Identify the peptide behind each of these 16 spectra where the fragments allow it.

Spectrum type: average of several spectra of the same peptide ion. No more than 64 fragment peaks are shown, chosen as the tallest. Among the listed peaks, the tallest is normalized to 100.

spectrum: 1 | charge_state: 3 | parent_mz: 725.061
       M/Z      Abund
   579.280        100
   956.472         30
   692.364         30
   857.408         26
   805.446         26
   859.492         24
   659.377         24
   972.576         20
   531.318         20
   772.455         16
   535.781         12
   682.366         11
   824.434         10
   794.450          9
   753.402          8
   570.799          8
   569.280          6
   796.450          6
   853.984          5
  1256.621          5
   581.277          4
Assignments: 579.280 y5, 692.364 y6, 805.446 y7, 857.408 b8, 956.472 b9
Top hit: VGMQLEQAVLADLLIPSYGR, good

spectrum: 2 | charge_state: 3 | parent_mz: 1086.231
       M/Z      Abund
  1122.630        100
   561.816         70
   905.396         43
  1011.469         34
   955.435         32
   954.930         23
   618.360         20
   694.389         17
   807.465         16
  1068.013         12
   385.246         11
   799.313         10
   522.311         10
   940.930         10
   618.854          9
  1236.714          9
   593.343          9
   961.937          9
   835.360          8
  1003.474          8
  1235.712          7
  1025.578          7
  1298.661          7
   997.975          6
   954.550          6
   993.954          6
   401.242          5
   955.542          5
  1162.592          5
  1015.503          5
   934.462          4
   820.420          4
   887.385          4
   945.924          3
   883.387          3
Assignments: 385.246 y3, 522.311 y4, 593.343 y5, 694.389 y6, 807.465 y7, 954.550 y8, 1025.578 y9, 1122.630 y10, 561.816 y10++, 1235.712 y11, 618.360 y11++, 1015.503 y28+++, 401.242 b4, 820.420 b9, 934.462 b10, 905.396 b17++, 954.930 b18++, 1011.469 b19++, 1068.013 b20++, 945.924 b18-H2O++, 618.854 y11++ iso1, 955.435 b18++ iso1, 955.542 y8 iso1, 1236.714 y11 iso1
Top hit: VLSTGGFTGNPFHDYTDVLIPAFITAHPLR, good

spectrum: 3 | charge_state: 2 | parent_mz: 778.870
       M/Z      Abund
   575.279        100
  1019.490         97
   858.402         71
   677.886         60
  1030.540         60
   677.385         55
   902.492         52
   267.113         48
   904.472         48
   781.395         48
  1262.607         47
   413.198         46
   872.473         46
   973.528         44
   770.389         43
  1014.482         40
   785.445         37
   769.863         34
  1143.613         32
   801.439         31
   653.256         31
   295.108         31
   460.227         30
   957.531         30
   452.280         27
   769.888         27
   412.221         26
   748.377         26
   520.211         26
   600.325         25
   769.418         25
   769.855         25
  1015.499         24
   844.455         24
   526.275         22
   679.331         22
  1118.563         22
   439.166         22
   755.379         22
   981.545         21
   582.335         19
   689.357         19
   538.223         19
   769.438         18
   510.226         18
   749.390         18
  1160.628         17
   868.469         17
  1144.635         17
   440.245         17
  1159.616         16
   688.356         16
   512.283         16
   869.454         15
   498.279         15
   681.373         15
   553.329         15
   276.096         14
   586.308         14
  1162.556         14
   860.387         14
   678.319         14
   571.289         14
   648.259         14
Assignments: 748.377 y6, 904.472 y8, 1019.490 y9, 1118.563 y10, 1262.607 y12, 295.108 b2, 439.166 b4, 538.223 b5, 653.256 b6, 520.211 b5-H2O, 267.113 a2, 510.226 a5, 769.863 precursor-H2O++, 276.096 int(MGS), 749.390 y6 iso1
Top hit: YMGSVDGVEMDLLK, good

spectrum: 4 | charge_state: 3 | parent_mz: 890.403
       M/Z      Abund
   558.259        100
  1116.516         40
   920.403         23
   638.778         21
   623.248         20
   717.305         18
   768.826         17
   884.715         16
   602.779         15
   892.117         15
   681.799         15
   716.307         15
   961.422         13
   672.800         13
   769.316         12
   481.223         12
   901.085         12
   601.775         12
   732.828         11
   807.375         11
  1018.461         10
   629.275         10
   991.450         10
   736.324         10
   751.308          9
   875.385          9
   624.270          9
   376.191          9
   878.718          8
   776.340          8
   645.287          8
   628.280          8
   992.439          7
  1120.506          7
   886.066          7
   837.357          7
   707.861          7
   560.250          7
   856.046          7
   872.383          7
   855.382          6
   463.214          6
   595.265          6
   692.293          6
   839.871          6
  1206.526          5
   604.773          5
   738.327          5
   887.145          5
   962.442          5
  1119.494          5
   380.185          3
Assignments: 376.191 y3, 463.214 y4, 623.248 y5, 736.324 y6, 807.375 y7, 961.422 y9, 481.223 y9++, 1018.461 y10, 558.259 y11++, 601.775 y12++, 645.287 y13++, 839.871 y17++, 875.385 y18++, 692.293 b6, 920.403 b8, 991.450 b9, 1119.494 b10, 1206.526 b11, 884.715 precursor-NH3+++, 380.185 int(PGPGA), 992.439 b9 iso1
Top hit: VLGFC(+57.02)DDLAQSSSSSPGPGAIC(+57.02)SNSR, firm

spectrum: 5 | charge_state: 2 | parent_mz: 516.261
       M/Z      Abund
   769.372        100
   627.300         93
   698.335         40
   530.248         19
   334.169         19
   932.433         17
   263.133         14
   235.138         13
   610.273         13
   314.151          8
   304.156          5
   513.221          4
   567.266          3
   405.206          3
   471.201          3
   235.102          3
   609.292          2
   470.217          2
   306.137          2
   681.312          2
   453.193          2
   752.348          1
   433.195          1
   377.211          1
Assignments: 304.156 y2, 433.195 y3, 530.248 y4, 627.300 y5, 314.151 y5++, 698.335 y6, 769.372 y7, 932.433 y8, 263.133 b2, 334.169 b3, 405.206 b4, 513.221 y4-NH3, 609.292 y5-H2O, 610.273 y5-NH3, 681.312 y6-NH3, 752.348 y7-NH3, 235.138 a2, 377.211 a4, 235.102 int(YA), 306.137 int(YAA), 453.193 int(PPEE)
Top hit: VYAAPPEER, firm

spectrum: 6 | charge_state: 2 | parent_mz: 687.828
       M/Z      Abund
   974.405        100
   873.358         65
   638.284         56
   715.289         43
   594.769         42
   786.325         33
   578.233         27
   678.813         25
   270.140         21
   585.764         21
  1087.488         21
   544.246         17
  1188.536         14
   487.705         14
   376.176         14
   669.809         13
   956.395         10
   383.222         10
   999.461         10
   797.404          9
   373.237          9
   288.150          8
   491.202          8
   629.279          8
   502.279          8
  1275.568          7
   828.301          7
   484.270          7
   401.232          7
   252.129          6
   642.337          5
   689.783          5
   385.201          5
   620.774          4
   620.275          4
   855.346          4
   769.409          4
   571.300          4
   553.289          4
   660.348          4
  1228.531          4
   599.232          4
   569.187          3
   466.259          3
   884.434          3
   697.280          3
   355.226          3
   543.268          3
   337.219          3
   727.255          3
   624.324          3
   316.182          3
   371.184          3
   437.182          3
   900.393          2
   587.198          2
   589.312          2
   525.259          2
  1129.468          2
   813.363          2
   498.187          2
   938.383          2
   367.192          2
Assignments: 376.176 y4, 491.202 y5, 578.233 y6, 715.289 y7, 786.325 y8, 873.358 y9, 437.182 y9++, 974.405 y10, 487.705 y10++, 1087.488 y11, 544.246 y11++, 1188.536 y12, 594.769 y12++, 1275.568 y13, 638.284 y13++, 288.150 b3, 401.232 b4, 502.279 b5, 589.312 b6, 660.348 b7, 797.404 b8, 884.434 b9, 999.461 b10, 1228.531 b13, 697.280 y7-H2O, 855.346 y9-H2O, 956.395 y10-H2O, 585.764 y12-H2O++, 629.279 y13-H2O++, 270.140 b3-H2O, 383.222 b4-H2O, 484.270 b5-H2O, 571.300 b6-H2O, 642.337 b7-H2O, 373.237 a4, 769.409 a8, 678.813 precursor-H2O++, 316.182 int(TIT)
Top hit: VSTITSAHSDGGDK, firm

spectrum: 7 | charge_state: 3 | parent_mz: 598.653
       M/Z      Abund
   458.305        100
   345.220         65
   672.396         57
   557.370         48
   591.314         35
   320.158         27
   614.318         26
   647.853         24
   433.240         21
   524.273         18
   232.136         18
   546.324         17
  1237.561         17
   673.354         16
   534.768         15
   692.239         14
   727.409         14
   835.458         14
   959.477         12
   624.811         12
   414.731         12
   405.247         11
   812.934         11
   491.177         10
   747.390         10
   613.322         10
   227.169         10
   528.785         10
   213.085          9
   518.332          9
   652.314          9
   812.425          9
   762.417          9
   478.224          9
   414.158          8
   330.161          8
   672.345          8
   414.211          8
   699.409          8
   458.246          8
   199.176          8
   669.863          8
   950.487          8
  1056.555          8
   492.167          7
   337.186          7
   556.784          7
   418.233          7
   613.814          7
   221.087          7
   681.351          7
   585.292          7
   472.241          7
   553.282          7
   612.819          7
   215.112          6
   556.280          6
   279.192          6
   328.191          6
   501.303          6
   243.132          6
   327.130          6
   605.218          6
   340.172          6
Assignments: 232.136 y2, 345.220 y3, 458.305 y4, 557.370 y5, 279.192 y5++, 672.396 y6, 835.458 y7, 418.233 y7++, 950.487 y8, 524.273 y9++, 624.811 y12++, 681.351 y13++, 221.087 b2, 320.158 b3, 433.240 b4, 546.324 b5, 747.390 b8, 959.477 b10, 1237.561 b12, 215.112 y2-NH3, 328.191 y3-NH3, 672.345 y13-H2O++, 405.247 a4, 518.332 a5, 199.176 int(LL-CO), 213.085 int(PD), 227.169 int(LL), 327.130 int(GGPD), 491.177 int(PDYD)
Top hit: YGVLLSGGPDYDVLLGR, firm

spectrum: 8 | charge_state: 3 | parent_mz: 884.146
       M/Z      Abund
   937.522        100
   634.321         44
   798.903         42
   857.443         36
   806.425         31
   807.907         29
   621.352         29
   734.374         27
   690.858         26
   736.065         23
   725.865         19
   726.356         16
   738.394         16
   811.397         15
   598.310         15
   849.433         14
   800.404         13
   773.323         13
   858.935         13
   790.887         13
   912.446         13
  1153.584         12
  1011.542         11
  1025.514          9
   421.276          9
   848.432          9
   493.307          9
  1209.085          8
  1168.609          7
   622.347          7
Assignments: 937.522 y9, 811.397 b7, 912.446 b8, 1153.584 b10, 634.321 b11++, 690.858 b12++, 734.374 b13++, 807.907 b14++, 857.443 b15++, 725.865 b13-NH3++, 798.903 b14-H2O++, 848.432 b15-H2O++, 421.276 int(PPLL), 621.352 int(PPLLAE), 622.347 int(PPLLAE) iso1, 726.356 b13-NH3++ iso1
Top hit: VGHIFEQTLQNLSFVPPLLAEGQL, good
Protein: Glutamyl-tRNA(Gln) amidotransferase subunit A, chloroplastic/mitochondrial (GATA, B6U151) | Location: 520-543

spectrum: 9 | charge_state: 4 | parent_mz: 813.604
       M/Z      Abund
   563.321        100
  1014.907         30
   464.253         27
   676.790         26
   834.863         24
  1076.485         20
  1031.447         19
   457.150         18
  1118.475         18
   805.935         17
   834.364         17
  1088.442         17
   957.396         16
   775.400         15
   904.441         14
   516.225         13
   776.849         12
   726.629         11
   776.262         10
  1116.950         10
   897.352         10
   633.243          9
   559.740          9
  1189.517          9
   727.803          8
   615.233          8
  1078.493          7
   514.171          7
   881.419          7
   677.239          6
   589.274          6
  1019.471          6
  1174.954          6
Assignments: 1031.447 y8, 516.225 y8++, 1118.475 y9, 559.740 y9++, 1189.517 y10, 676.790 y11++, 776.849 y13++, 834.364 y14++, 957.396 y16++, 1014.907 y17++, 1088.442 y18++, 1116.950 y19++, 464.253 b4, 563.321 b5, 775.400 b7, 904.441 b8, 1019.471 b9, 1076.485 b10, 457.150 int(PDED), 514.171 int(PDEDG), 834.863 y14++ iso1
Top hit: VHVQVPDEDGFDDMDSIYASPEDFHQMK, firm

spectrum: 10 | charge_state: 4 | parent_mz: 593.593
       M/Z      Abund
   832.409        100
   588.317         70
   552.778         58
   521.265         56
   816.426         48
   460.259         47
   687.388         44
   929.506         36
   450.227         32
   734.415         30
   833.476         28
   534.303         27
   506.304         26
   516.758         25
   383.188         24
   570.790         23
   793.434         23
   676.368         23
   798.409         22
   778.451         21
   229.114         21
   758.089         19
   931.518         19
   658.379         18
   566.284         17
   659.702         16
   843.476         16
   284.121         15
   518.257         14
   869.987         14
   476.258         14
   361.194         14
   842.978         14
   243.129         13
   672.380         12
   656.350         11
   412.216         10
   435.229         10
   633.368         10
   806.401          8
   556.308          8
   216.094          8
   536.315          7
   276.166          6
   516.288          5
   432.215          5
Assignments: 361.194 y2, 460.259 y3, 588.317 y4, 687.388 y5, 816.426 y6, 929.506 y7, 656.350 y11++, 869.987 y15++, 758.089 y20+++, 534.303 b5, 633.368 b6, 734.415 b7, 833.476 b8, 672.380 b13++, 778.451 b15++, 842.978 b16++, 798.409 y6-H2O, 570.790 y9-NH3++, 516.288 b5-H2O, 506.304 a5, 229.114 int(EV), 243.129 int(LE), 284.121 int(PGE), 383.188 int(PGEV), 412.216 int(KPGE), 435.229 int(PVTH), 843.476 b16++ iso1
Top hit: VPVTHVTVVKPGEVLEVQVWR, firm

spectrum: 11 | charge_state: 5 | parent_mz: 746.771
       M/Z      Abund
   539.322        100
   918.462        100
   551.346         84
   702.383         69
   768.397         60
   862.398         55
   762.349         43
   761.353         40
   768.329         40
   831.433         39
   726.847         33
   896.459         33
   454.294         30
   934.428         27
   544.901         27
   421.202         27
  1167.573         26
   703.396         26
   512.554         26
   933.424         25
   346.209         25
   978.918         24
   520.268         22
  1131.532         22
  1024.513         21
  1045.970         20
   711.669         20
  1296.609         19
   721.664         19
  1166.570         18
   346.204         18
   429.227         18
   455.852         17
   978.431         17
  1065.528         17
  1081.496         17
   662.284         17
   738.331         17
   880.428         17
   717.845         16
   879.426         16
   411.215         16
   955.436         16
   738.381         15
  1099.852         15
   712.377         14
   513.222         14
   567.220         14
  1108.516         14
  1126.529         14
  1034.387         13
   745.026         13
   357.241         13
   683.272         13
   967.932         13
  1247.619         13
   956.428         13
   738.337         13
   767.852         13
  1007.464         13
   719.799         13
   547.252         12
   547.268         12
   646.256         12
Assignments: 357.241 y3, 454.294 y4, 551.346 y5, 768.397 y7, 896.459 y8, 1024.513 y9, 346.209 b3, 767.852 b15++, 879.426 y8-NH3, 1007.464 y9-NH3, 1131.532 b22-H2O++, 411.215 int(PDVV), 880.428 y8-NH3 iso1
Top hit: VFVAGDSAGGNVC(+57.02)HYLAIHPDVVQAQQQGC(+57.02)PPPLK, tentative

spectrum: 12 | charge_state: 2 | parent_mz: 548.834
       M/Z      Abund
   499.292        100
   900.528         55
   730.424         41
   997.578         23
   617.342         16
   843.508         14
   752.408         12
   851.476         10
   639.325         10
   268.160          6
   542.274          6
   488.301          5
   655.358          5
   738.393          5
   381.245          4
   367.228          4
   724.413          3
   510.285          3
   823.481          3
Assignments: 488.301 y4, 617.342 y5, 730.424 y6, 843.508 y7, 900.528 y8, 997.578 y9, 499.292 y9++, 367.228 b4, 738.393 b7, 851.476 b8, 823.481 a8, 268.160 int(PGI), 381.245 int(PGII), 510.285 int(PGIIE), 639.325 int(PGIIEE)
Top hit: VPGIIEELVK, firm

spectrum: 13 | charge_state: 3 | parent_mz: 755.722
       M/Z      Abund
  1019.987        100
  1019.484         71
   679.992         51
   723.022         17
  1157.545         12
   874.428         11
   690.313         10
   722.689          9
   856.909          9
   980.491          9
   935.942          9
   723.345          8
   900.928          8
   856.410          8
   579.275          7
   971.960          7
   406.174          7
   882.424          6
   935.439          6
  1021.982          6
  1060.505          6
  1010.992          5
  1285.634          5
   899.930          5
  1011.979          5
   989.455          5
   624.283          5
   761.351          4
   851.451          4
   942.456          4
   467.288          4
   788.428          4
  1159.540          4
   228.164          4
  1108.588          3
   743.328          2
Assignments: 406.174 y3, 690.313 y6, 761.351 y7, 874.428 y8, 989.455 y9, 1060.505 y10, 1157.545 y11, 579.275 y11++, 1285.634 y12, 856.410 y16++, 899.930 y17++, 935.439 y18++, 1019.484 y20++, 679.992 y20+++, 722.689 y21+++, 228.164 b2, 467.288 b5, 851.451 b9, 980.491 b10, 1108.588 b11, 743.328 y7-H2O, 723.022 y21+++ iso1, 723.345 y21+++ iso2, 856.909 y16++ iso1, 935.942 y18++ iso1, 1019.987 y20++ iso1
Top hit: VKPAASPEAEKPADIAGNISYH, firm

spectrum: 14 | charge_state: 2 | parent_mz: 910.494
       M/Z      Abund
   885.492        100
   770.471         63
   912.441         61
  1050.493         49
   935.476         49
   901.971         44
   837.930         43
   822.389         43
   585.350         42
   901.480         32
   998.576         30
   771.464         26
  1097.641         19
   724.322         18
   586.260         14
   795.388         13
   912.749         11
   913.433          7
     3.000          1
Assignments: 585.350 y5, 770.471 y7, 885.492 y8, 998.576 y9, 1097.641 y10, 586.260 b5, 822.389 b7, 935.476 b8, 1050.493 b9, 795.388 y14-H2O++, 901.480 precursor-H2O++, 901.971 precursor-NH3++, 771.464 y7 iso1
Top hit: VIEDEHVIN(+0.98)GKPVEIK, good

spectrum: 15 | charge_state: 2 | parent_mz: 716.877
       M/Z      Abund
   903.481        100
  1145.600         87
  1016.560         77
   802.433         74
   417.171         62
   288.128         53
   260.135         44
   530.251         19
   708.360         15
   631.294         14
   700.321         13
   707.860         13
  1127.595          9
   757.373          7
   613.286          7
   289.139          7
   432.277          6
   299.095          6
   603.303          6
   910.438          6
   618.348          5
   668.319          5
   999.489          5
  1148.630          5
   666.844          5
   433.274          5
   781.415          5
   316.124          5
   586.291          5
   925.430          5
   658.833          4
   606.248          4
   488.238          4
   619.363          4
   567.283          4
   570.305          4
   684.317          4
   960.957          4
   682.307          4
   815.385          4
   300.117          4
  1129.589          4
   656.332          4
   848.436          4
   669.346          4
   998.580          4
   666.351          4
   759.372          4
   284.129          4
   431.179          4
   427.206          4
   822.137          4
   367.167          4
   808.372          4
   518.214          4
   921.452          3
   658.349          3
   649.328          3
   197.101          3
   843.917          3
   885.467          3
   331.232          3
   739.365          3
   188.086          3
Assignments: 331.232 y3, 432.277 y4, 618.348 y5, 802.433 y7, 903.481 y8, 1016.560 y9, 1145.600 y10, 666.351 y11++, 288.128 b2, 417.171 b3, 530.251 b4, 631.294 b5, 815.385 b7, 885.467 y8-H2O, 1127.595 y10-H2O, 613.286 b5-H2O, 700.321 b6-H2O, 260.135 a2, 603.303 a5, 707.860 precursor-H2O++, 708.360 precursor-NH3++, 316.124 int(WE), 666.844 y11++ iso1
Top hit: TWELTSPWTLAK, firm

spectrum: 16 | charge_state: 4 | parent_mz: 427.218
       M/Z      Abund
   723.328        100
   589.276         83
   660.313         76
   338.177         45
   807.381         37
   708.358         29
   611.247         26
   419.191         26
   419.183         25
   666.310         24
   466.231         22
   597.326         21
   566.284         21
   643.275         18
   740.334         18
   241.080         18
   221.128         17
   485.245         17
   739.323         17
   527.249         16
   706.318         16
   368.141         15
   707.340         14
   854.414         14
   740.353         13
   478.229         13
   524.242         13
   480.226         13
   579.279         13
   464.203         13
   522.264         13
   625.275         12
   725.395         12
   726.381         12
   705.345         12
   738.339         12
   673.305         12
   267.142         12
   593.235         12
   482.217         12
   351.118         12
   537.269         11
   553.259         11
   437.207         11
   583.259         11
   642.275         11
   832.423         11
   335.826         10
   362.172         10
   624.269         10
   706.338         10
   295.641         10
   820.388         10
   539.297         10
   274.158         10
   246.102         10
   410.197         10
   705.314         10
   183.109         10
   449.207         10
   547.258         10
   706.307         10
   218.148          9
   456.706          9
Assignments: 218.148 y2, 597.326 y5, 725.395 y6, 854.414 y7, 419.191 y11+++, 338.177 b3, 566.284 b5, 466.231 y4-H2O, 708.358 y6-NH3, 183.109 b2-H2O, 706.338 b7-H2O, 482.217 b9-H2O++
Top hit: TVHIDGTQEQIEHAK, firm

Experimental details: The sample analysed here came from Zea mays. Precursors were fragmented using CID.